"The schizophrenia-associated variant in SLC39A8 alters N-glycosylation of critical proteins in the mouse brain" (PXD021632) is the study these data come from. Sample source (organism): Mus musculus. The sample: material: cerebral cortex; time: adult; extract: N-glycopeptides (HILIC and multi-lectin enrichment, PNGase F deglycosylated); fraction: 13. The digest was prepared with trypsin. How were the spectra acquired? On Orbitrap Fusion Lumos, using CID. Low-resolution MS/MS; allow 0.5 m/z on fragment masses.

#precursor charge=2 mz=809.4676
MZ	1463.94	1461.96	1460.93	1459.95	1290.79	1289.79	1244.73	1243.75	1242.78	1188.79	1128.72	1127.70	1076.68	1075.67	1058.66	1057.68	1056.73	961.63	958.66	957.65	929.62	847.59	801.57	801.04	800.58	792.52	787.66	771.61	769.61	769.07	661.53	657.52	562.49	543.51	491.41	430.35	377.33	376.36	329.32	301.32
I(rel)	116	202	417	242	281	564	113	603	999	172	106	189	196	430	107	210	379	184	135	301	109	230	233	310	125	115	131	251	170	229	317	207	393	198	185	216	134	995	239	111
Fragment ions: 376.36: y1 +K[TMT6plex], 491.41: y2 +N[Deamidated], 562.49: y3 +A, 661.53: y4 +V, 847.59: y5 +W, 961.63: y6 +N, 1075.67: y7 +N, 1188.79: y8 +I, 1289.79: y9 +T, 329.32: b1 +[TMT6plex]-V, 430.35: b2 +T, 543.51: b3 +I, 657.52: b4 +N, 771.61: b5 +N, 957.65: b6 +W, 1056.73: b7 +V, 1127.70: b8 +A, 1242.78: b9 +N[Deamidated], 301.32: a1, 929.62: a6, 800.58: parent-18^2, 377.33: y1 13C, 958.66: b6 13C, 1057.68: b7 13C, 1076.68: y7 13C, 1128.72: b8 13C, 1243.75: b9 13C, 1290.79: y9 13C
Possible sequences: {"[TMT6plex]-VTINNWVAN[Deamidated]K[TMT6plex]": "99%"}
Mods: a TMT 6/10/11-plex tag on the N-terminus, deamidation on N9 and a TMT 6/10/11-plex tag on K10
Intensity explained: 78%
Cleavages seen: 9 of 9
Species: Mus musculus
Measured neutral mass: 1616.921 Da